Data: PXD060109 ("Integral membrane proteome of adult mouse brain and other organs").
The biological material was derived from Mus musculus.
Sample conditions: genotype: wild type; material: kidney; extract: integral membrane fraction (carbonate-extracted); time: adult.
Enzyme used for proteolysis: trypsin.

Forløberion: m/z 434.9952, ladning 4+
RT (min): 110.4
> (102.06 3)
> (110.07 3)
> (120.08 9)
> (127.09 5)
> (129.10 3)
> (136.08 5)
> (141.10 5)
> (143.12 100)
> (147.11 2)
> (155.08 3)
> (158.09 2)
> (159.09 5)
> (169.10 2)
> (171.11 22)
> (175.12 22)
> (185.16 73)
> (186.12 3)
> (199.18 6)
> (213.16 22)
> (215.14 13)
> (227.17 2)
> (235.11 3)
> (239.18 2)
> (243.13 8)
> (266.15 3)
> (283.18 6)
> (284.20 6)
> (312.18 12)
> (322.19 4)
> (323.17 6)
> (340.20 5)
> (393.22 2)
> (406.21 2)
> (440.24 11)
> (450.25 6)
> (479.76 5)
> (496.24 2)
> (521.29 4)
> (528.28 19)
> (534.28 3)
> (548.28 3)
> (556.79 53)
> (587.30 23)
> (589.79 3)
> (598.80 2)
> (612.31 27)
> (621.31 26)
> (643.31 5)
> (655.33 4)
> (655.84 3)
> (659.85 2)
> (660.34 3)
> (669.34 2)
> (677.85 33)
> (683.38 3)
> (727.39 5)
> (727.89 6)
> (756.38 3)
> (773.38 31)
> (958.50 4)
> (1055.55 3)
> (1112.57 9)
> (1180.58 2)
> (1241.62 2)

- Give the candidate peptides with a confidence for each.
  {"GLLVLEGPK[Carbamidomethyl]WFQHR": "90%"}

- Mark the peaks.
  imm(E) at 102.06 | imm(H) at 110.07 | imm(F) at 120.08 | int(GP-CO) at 127.09 | a(2)+ at 143.12 | int(GP) at 155.08 | y(1)-NH3+ at 158.09 | imm(W) at 159.09 | b(2)+ at 171.11 | y(1)+ at 175.12 | int(LV-CO) at 185.16 | int(LL-CO) at 199.18 | int(LV) at 213.16 | int(LE-CO) at 215.14 | int(LL) at 227.17 | int(LE) at 243.13 | int(PK[Carbamidomethyl]) at 283.18 | b(3)+ at 284.20 | y(2)+ at 312.18 | int(GPK[Carbamidomethyl]) at 340.20 | y(3)+ at 440.24 | y(6)++ at 479.76 | y(7)++ at 528.28 | y(8)-NH3++ at 548.28 | y(8)++ at 556.79 | y(4)+ at 587.30 | y(9)-H2O++ at 612.31 | y(9)++ at 621.31 | y(10)-NH3++ at 669.34 | y(10)++ at 677.85 | y(11)++ at 727.39 | y(11)++ iso1 at 727.89 | y(5)+ at 773.38 | y(6)+ at 958.50 | y(7)+ at 1055.55 | y(8)+ at 1112.57 | y(9)+ at 1241.62

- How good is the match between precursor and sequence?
  By calculation the m/z is 434.9953, which means an error of -0.3 ppm.

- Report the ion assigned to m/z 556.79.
  The peak at m/z 556.79 belongs to y(8)++, i.e. the last 8 residues (GPKWFQHR), charge 2+.